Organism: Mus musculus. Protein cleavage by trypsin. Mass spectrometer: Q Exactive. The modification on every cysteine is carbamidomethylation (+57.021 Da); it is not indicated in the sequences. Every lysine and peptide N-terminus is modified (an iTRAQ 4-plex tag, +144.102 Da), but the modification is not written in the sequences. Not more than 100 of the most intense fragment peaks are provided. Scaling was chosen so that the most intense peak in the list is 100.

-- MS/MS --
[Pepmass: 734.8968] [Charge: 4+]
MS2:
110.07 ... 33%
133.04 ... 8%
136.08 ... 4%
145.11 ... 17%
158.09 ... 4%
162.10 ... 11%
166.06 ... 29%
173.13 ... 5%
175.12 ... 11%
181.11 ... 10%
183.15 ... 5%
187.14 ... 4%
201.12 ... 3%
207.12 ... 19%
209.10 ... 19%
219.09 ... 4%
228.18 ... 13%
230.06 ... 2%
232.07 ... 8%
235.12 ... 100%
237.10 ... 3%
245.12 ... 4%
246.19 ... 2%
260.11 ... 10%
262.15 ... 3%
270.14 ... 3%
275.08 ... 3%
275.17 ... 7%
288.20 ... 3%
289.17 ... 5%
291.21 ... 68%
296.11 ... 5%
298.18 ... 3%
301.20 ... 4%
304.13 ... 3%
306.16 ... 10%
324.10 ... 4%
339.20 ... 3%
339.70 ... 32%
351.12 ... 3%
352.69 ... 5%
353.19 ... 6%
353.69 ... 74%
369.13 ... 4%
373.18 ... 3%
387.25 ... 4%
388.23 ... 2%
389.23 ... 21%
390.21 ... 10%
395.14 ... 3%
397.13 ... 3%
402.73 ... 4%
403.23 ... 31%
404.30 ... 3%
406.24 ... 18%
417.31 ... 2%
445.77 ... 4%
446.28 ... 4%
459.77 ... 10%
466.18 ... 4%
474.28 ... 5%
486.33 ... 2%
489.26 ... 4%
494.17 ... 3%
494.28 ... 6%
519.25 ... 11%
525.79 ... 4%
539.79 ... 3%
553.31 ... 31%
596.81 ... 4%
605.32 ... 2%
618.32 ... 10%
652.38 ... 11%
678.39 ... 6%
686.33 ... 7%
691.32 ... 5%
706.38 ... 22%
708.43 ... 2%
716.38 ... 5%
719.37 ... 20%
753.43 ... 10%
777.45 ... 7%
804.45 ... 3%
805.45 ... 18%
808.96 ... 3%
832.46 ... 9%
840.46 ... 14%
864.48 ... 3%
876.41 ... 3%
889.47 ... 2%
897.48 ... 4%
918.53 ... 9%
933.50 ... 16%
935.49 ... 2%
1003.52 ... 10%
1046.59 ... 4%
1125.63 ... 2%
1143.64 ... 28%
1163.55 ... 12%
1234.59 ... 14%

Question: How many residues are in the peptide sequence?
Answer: A total of 21 residues.

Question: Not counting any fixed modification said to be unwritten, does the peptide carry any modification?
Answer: No, none.

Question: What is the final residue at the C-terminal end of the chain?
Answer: Arginine [R].

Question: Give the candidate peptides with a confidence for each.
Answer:
1. KCEVLCNQSNKPITLTVEQSR 99%

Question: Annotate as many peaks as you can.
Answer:
ion	m/z
y(1)	175.12
y(2)	262.15
y(3)	390.21
y(4)	519.25
y(5)	618.32
y(6)	719.37
y(7)	832.46
y(8)	933.50
y(9)	1046.59
y(10)	1143.64
y(13)^2	808.96
b(1)	417.31
b(2)^2	289.17
b(3)	706.38
b(3)^2	353.69
b(4)	805.45
b(4)^2	403.23
b(5)	918.53
b(5)^2	459.77
b(6)^2	539.79
b(7)^2	596.81
b(11)^2	897.48
y(1)-NH3	158.09
y(2)-NH3	245.12
y(3)-NH3	373.18
y(10)-H2O	1125.63
y(14)-NH3^2	864.48
a(3)	678.39
a(4)	777.45
internal SNK	474.28
C(cam) immonium	133.04
tag ion	145.11

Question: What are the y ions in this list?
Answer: y1, y2, y3, y4, y5, y6, y7, y8, y9, y10 and y13.

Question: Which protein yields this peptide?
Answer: Transmembrane 9 superfamily member 4 (Tm9sf4, Q8BH24), residues 99 to 119.

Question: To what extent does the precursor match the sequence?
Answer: Using the theoretical m/z of 734.8969, one obtains an error of -0.1 ppm.